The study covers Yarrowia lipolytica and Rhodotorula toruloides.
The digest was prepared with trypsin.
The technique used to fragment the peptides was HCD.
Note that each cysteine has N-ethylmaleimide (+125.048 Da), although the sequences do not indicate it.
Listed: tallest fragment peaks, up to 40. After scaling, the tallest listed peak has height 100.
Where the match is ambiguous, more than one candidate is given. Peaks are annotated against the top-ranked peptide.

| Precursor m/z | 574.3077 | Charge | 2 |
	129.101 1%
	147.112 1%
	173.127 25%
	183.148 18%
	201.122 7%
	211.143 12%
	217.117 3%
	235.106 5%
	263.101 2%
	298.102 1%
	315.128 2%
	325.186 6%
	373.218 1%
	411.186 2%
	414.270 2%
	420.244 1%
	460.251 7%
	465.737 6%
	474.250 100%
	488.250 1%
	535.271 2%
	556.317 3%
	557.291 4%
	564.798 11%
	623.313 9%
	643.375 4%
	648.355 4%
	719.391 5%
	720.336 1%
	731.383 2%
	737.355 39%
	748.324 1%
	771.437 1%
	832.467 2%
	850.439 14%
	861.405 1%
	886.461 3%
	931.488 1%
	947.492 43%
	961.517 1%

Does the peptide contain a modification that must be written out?
Negative.

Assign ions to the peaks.
217.117 y2 +PT, 373.218 y3 +R, 460.251 y4 +S, 623.313 y5 +Y, 737.355 y6 +N, 850.439 y7 +L, 947.492 y8 +P, 474.250 y8^2, 201.122 b2 +TV, 931.488 b8, 465.737 y8-NH3^2, 173.127 a2, 183.148 int(PL-CO), 211.143 int(PL), 325.186 int(PLN), 488.250 int(PLNY), 731.383 int(PLNYSR)

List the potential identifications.
TVPLNYSRPT - 0.99
Likely interfering peptide: DFDQSAAPAVK, charge 2, m/z 574.78; its peaks: 147.112 y1, 263.101 b2, 414.270 y4, 643.375 y7, 771.437 y8, 886.461 y9